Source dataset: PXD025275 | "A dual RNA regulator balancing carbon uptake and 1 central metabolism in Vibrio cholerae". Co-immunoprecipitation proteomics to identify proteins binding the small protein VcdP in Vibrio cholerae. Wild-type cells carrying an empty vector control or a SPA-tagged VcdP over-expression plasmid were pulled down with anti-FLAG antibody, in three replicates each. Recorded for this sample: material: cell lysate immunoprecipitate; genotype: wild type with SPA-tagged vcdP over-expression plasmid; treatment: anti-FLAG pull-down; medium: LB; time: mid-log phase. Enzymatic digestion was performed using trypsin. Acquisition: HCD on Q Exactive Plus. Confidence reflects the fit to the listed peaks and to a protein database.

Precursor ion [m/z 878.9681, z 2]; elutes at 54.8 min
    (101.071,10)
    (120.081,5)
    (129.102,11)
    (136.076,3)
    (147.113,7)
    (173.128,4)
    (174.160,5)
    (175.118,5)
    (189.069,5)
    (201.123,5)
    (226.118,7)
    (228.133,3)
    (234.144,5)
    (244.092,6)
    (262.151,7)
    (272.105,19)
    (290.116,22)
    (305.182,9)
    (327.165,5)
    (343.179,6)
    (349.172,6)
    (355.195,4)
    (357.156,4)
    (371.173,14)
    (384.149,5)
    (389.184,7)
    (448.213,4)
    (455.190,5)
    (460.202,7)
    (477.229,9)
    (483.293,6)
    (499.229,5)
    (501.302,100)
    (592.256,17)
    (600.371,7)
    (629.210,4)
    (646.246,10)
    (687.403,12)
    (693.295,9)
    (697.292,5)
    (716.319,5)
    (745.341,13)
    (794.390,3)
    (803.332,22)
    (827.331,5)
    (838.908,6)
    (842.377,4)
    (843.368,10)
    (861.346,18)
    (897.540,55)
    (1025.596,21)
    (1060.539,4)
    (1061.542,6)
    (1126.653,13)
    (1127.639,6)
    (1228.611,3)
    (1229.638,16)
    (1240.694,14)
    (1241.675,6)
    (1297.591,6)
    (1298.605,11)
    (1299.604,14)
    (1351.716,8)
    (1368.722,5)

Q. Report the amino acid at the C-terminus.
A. K, that is, lysine.

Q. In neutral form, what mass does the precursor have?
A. Mass (neutral) 1755.922 Da, computed as (m/z − 1.00728) × 2.

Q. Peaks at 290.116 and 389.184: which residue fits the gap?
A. Subtraction gives 99.068, which matches the residue mass of valine (V) (99.068).

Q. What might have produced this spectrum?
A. GMTVQNTGAPISVPVGTK, probability 99%

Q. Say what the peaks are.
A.
m/z 101.071: imm. Q
m/z 129.102: y1-H2O
m/z 147.113: y1
m/z 173.128: int TV-CO
m/z 189.069: b2
m/z 201.123: int TV
m/z 226.118: int GAP
m/z 228.133: int VQ
m/z 272.105: b3-H2O
m/z 290.116: b3
m/z 305.182: y3
m/z 327.165: int TGAP
m/z 355.195: int PVGT
m/z 371.173: b4-H2O
m/z 389.184: b4
m/z 483.293: y5-H2O
m/z 499.229: b5-H2O
m/z 501.302: y5
m/z 600.371: y6
m/z 687.403: y7
m/z 842.377: b9-H2O
m/z 843.368: b9-NH3
m/z 897.540: y9
m/z 1025.596: y11
m/z 1126.653: y12
m/z 1240.694: y13
m/z 1351.716: y14-NH3

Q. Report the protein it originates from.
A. ATP synthase subunit beta (atpD, Q9KNH5), residues 66 to 83.

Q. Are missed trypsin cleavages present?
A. Count: 0.

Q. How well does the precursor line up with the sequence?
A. Against the calculated m/z of 878.9667, the error is +1.6 ppm.